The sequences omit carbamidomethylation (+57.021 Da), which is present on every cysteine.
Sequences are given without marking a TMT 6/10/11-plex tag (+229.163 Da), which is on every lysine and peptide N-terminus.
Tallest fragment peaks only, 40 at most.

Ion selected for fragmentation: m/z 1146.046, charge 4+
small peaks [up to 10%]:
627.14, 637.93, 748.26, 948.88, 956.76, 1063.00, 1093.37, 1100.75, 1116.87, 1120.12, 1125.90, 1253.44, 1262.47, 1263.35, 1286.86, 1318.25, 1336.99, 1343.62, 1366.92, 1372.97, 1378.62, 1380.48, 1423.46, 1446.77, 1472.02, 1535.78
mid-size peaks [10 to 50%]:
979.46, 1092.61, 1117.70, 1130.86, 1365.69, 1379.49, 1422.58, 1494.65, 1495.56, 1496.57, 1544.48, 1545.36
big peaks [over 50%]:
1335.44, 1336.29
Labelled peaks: 1286.86 is y22(2+); 1335.44 is y23(2+) +P; 1378.62 is y24(2+) +S; 1422.58 is y25(2+) +S; 1544.48 is y27(2+) +PF; 979.46 is b7; 1092.61 is b8 +L; 627.14 is b9(2+) +C; 1365.69 is b10 +I; 1494.65 is b11 +E; 1495.56 is b11+i
Leading candidate: ADDTFEALCIEPFSSPPELPDVM(ox)KPQDSGSSANEQAVQ, 0.90
Modified residues: oxidation on M23; Theoretical neutral mass: 4580.1617 Da; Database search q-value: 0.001; Species: Homo sapiens; Measured neutral mass: 4580.155 Da; Order not fixed by the main ion series: A1-A7, P12-F13, P17-Q38

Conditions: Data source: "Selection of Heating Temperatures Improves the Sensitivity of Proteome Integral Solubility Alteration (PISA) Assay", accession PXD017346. Organism(s): Homo sapiens. Sample details: material: cell line lysate. Enzyme: trypsin. MS instrument: Orbitrap Fusion | fragmentation: CID. Fragments were measured at unit resolution, so match them within 0.5 m/z.